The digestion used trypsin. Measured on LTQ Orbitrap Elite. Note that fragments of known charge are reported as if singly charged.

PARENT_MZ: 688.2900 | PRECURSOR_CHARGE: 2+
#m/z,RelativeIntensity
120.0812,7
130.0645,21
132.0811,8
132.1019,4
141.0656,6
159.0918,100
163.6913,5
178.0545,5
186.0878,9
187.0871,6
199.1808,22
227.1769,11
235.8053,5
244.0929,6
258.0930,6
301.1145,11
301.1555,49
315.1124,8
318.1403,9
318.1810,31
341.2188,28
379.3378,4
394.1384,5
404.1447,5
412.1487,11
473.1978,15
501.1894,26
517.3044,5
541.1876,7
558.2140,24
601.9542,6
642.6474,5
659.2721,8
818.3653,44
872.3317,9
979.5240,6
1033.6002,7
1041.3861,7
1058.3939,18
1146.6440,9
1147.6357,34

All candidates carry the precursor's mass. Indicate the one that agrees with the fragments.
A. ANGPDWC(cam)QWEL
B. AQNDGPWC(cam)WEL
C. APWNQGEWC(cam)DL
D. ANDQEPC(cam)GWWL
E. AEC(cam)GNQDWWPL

The answer is D. The number of matched b and y ions is 2 for A, 1 for B, 1 for C, 7 for D and 1 for E.

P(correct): 0.99
Annotated peaks:
| m/z | ion |
|---|---|
| 132.1019 | y1 |
| 318.1810 | y2 |
| 818.3653 | y6 |
| 186.0878 | b2 |
| 301.1145 | b3 |
| 558.2140 | b5 |
| 1058.3939 | b9 |
| 412.1487 | b4-NH3 |
| 541.1876 | b5-NH3 |
| 244.0929 | internal DQ |
| 258.0930 | internal PC(cam) |
| 315.1124 | internal PC(cam)G |
| 501.1894 | internal PC(cam)GW |
| 159.0918 | Imm-W |